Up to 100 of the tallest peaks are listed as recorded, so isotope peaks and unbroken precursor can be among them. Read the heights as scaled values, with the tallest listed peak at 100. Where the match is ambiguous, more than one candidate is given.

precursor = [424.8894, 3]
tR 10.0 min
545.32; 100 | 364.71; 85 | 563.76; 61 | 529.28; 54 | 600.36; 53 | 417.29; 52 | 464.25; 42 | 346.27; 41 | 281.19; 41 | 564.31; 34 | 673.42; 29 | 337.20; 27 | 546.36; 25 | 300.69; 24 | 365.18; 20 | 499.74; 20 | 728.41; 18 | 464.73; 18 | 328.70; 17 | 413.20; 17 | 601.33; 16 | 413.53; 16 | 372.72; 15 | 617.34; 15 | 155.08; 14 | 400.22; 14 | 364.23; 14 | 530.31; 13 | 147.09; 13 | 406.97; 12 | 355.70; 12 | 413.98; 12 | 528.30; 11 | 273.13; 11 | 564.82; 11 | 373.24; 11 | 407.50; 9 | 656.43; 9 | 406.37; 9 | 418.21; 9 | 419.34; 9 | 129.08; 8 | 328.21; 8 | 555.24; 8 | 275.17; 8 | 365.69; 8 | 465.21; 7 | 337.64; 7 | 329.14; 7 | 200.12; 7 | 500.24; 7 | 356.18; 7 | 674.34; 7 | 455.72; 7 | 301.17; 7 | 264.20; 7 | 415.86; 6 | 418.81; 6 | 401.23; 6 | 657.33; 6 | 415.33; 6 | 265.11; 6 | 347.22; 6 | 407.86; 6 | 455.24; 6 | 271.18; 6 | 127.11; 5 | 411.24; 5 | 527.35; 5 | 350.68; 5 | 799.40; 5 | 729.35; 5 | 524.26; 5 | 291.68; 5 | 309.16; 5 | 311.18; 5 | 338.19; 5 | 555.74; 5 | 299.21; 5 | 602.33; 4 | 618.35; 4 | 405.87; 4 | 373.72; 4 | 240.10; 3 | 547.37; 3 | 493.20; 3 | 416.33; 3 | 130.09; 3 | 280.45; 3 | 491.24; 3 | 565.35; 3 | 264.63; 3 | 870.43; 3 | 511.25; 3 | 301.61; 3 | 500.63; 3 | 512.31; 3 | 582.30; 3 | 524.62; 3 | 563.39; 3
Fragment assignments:
  147.09 y1 +K
  275.17 y2 +Q
  346.27 y3 +A
  417.29 y4 +A
  545.32 y5 +Q
  673.42 y6 +Q
  337.20 y6^2
  372.72 y7^2 +A
  200.12 b2 +KA
  271.18 b3 +A
  400.22 b4 +E
  529.28 b5 +E
  600.36 b6 +A
  300.69 b6^2
  728.41 b7 +Q
  364.71 b7^2
  464.25 b9^2 +QA
  499.74 b10^2 +A
  563.76 b11^2 +Q
  328.21 y3-H2O
  527.35 y5-H2O
  511.25 b5-H2O
  355.70 b7-H2O^2
  528.30 y5-NH3 or y10-H2O^2
  418.21 y4 13C
  530.31 b5 13C
  546.36 y5 13C
  601.33 b6 13C
  674.34 y6 13C
  729.35 b7 13C
Proposed peptide: KAAEEAQQAAQK
Match confidence: 99%
Mass error: -0.5 ppm | Bond coverage: 10 of 11 | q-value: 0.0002 | Protein: Allergen V5/Tpx-1 family protein (Blon_1259, B7GRB7) | Protein positions: 614-625 | Organism: Bifidobacterium longum

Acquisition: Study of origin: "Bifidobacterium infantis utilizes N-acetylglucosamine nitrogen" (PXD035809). The study covers Bifidobacterium longum subsp. infantis and Bifidobacterium longum subsp. infantis ATCC 15697 = JCM 1222 = DSM 20088. Recorded for this sample: strain: ATCC 15697 (UMA 272); material: cells; medium: modified MRS with L-cysteine 0.03% only; time: mid-exponential phase. Proteolytic enzyme: trypsin. Instrument | Orbitrap Fusion. Expect fragment mass errors of up to 0.5 m/z.